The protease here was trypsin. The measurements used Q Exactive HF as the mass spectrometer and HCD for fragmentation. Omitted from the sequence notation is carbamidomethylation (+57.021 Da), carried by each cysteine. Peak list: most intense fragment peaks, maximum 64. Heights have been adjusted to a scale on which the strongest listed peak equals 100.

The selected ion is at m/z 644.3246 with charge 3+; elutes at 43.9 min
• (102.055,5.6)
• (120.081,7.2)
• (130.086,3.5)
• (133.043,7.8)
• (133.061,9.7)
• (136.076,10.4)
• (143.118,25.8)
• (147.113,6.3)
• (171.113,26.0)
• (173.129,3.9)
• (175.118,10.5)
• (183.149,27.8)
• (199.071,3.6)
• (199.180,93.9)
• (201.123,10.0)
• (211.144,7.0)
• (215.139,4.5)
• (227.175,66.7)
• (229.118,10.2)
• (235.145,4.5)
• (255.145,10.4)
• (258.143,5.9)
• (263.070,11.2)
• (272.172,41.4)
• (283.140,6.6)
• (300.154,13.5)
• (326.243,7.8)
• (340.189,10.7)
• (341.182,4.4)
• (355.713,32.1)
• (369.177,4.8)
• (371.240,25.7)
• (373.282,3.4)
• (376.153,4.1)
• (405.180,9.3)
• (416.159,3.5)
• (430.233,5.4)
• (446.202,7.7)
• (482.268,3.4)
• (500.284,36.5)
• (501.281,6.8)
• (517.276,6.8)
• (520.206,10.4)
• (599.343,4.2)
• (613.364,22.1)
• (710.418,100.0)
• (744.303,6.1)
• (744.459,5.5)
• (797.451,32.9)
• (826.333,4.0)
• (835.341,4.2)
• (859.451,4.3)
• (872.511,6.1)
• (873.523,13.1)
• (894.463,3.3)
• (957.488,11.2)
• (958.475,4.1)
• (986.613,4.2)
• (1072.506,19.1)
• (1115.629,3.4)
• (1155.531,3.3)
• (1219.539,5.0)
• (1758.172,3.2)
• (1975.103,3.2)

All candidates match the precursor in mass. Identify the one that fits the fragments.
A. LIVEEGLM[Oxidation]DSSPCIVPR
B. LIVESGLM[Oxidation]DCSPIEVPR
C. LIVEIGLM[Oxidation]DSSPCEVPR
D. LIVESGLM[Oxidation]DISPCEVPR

B, LIVESGLM[Oxidation]DCSPIEVPR. b and y ions matched in the spectrum: 5 for A, 15 for B, 6 for C and 11 for D.

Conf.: confident
Annotation:
mz,ion
175.118,y1
272.172,y2
371.240,y3
500.284,y4
613.364,y5
710.418,y6
355.713,y6 2+
797.451,y7
957.488,y8
1072.506,y9
1219.539,y10
227.175,b2
326.243,b3
599.343,b6
859.451,b8
255.145,y2-NH3
482.268,y4-H2O
199.180,a2
143.118,internal GL-CO
171.113,internal GL
183.149,internal PI-CO
201.123,internal VE-CO
211.144,internal PI
229.118,internal VE
258.143,internal SGL
263.070,internal M[Oxidation]D
376.153,internal LM[Oxidation]D
405.180,internal SGLM[Oxidation]
102.055,imm(E)
133.043,imm(C(cam))